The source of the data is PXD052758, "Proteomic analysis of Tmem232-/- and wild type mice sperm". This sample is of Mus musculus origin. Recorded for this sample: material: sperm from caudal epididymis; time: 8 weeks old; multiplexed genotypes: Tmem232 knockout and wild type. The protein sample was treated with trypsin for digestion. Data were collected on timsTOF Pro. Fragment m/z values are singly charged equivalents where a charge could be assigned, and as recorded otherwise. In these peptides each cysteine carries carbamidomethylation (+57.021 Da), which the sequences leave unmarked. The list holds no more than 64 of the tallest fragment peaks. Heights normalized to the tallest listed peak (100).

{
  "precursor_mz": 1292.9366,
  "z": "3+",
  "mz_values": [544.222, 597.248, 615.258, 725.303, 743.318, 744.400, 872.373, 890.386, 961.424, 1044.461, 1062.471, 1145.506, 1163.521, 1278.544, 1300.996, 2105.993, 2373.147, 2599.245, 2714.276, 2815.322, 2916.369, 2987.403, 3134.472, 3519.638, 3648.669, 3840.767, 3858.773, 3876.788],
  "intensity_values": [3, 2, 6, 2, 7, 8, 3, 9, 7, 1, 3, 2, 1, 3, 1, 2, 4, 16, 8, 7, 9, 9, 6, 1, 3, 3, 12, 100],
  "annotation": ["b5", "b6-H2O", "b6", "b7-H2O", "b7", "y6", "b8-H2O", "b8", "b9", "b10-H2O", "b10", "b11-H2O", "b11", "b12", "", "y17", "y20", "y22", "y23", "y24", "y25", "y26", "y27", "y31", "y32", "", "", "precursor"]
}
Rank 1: EVEDAAQFATTDPEPAVEDIANYLYHQDPPFEVR
Certainty: high
Mods: none
Molecular formula: C173H250N42O60
Error: +2.0 ppm
Bond coverage: 13 of 33
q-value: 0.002